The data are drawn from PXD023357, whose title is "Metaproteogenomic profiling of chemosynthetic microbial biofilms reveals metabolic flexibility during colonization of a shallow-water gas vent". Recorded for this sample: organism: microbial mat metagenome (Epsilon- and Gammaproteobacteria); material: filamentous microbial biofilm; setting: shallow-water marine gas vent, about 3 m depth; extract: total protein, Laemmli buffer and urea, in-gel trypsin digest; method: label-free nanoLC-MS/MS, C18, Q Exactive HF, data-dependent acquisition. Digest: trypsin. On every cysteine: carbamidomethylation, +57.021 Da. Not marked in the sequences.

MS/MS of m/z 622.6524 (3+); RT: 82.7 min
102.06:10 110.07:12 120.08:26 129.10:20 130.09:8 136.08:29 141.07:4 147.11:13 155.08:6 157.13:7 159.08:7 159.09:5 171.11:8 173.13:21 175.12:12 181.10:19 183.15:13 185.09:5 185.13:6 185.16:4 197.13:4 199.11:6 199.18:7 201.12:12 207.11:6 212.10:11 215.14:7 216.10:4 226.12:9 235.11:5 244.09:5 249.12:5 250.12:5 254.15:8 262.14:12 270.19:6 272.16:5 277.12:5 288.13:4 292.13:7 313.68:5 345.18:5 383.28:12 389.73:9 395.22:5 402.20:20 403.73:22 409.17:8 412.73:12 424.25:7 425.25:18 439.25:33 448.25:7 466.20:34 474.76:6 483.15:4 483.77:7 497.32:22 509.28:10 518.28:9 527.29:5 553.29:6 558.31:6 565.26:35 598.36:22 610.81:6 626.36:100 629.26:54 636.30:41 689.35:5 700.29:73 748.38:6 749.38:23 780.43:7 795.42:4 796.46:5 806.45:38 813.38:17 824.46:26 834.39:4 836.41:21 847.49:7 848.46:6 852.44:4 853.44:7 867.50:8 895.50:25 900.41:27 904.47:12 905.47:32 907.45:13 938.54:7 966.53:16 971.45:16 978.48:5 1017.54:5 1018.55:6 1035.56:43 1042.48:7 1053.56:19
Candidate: RIINEPTAASLAYGM[Oxidation]DK (0.99)
PTMs: oxidation on M15
Calculated mass: 1864.9353 Da
Precursor error: +0.0 ppm
Matched intensity: 78%
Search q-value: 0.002
Stretches of unproven order: R1-I2, P6-T7
Explained peaks: immonium E at 102.06 | y(1)-H2O at 129.10 | y(1)-NH3 at 130.09 | immonium Y at 136.08 | internal-AS-H2O at 141.07 | y(1) at 147.11 | internal-LA-CO at 157.13 | internal-AS at 159.08 | internal-PT-CO at 171.11 | internal-SL-CO at 173.13 | internal-PT-H2O at 181.10 | internal-LA at 185.13 | internal-PT at 199.11 | internal-SL at 201.12 | internal-AY-CO at 207.11 | internal-NE-CO at 216.10 | internal-AY at 235.11 | internal-NE at 244.09 | internal-ASL-H2O at 254.15 | y(2) at 262.14 | b(2) at 270.19 | internal-ASL at 272.16 | internal-AYG at 292.13 | b(5)(2+) at 313.68 | y(3)-CH4SO at 345.18 | b(3) at 383.28 | y(4)-CH4SO at 402.20 | b(7)-H2O(2+) at 403.73 | y(3) at 409.17 | b(7)(2+) at 412.73 | b(8)-H2O(2+) at 439.25 | b(8)(2+) at 448.25 | y(4) at 466.20 | b(9)-H2O(2+) at 474.76 | internal-YGM[Oxidation]D at 483.15 | b(9)(2+) at 483.77 | b(4) at 497.32 | b(10)-H2O(2+) at 518.28 | b(10)(2+) at 527.29 | y(5)-CH4SO at 565.26 | a(5) at 598.36 | b(5) at 626.36 | y(5) at 629.26 | y(6)-CH4SO at 636.30 | y(6) at 700.29 | y(7)-CH4SO at 749.38 | a(7) at 796.46 | b(7)-H2O at 806.45 | y(7) at 813.38 | b(7) at 824.46 | y(8)-CH4SO at 836.41 | a(8) at 867.50 | b(8) at 895.50 | y(8) at 900.41 | y(9)-CH4SO at 907.45 | a(9) at 938.54 | b(9) at 966.53 | y(9) at 971.45 | y(10)-CH4SO at 978.48 | b(10)-H2O at 1035.56 | y(10) at 1042.48 | b(10) at 1053.56